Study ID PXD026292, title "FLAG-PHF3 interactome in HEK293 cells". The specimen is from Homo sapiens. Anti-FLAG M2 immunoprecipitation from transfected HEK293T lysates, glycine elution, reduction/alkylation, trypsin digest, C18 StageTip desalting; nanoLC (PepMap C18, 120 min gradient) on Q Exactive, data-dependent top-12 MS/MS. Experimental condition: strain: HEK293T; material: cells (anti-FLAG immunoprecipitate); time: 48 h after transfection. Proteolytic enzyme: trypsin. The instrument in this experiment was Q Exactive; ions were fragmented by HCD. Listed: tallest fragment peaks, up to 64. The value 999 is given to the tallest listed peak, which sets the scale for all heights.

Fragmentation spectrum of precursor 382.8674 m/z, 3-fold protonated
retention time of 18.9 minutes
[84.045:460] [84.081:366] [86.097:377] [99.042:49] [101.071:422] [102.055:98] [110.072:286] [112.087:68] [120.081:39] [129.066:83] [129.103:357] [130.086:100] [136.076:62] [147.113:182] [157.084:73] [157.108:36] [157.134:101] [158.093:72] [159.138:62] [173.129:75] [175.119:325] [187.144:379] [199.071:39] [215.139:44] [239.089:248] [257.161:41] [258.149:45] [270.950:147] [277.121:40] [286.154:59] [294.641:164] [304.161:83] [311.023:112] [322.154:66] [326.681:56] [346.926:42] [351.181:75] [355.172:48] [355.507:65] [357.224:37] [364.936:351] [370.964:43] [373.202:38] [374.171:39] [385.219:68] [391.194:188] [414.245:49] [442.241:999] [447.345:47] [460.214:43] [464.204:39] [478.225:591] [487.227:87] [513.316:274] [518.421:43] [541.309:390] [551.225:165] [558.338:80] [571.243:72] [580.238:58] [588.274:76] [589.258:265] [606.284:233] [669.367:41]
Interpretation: REVGVQSSER (99%)
Chemical formula: C45H79N17O18; Mass error: +1.3 ppm; Intensity explained: 52%; Backbone bonds with an ion: 8 of 9; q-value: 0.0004
Annotated peaks:
[84.045:460][imm(E-H2O)] [84.081:366][?] [86.097:377][?] [99.042:49][?] [101.071:422][imm(Q)] [102.055:98][imm(E)] [110.072:286][?] [112.087:68][imm(R-NH3)] [120.081:39][?] [129.066:83][?] [129.103:357][?] [130.086:100][?] [136.076:62][?] [147.113:182][?] [157.084:73][?] [157.108:36][y1-H2O] [157.134:101][?] [158.093:72][y1-NH3] [159.138:62][?] [173.129:75][?] [175.119:325][y1] [187.144:379][?] [199.071:39][?] [215.139:44][?] [239.089:248][?] [257.161:41][?] [258.149:45][?] [270.950:147][?] [277.121:40][?] [286.154:59][b2] [294.641:164][y5-H2O++] [304.161:83][y2] [311.023:112][?] [322.154:66][?] [326.681:56][?] [346.926:42][?] [351.181:75][?] [355.172:48][?] [355.507:65][?] [357.224:37][a3] [364.936:351][?] [370.964:43][?] [373.202:38][?] [374.171:39][y3-NH3] [385.219:68][b3] [391.194:188][y3] [414.245:49][a4] [442.241:999][b4] [447.345:47][?] [460.214:43][y4-H2O] [464.204:39][?] [478.225:591][y4] [487.227:87][?] [513.316:274][a5] [518.421:43][?] [541.309:390][b5] [551.225:165][?] [558.338:80][?] [571.243:72][?] [580.238:58][?] [588.274:76][y5-H2O] [589.258:265][y5-NH3] [606.284:233][y5] [669.367:41][b6]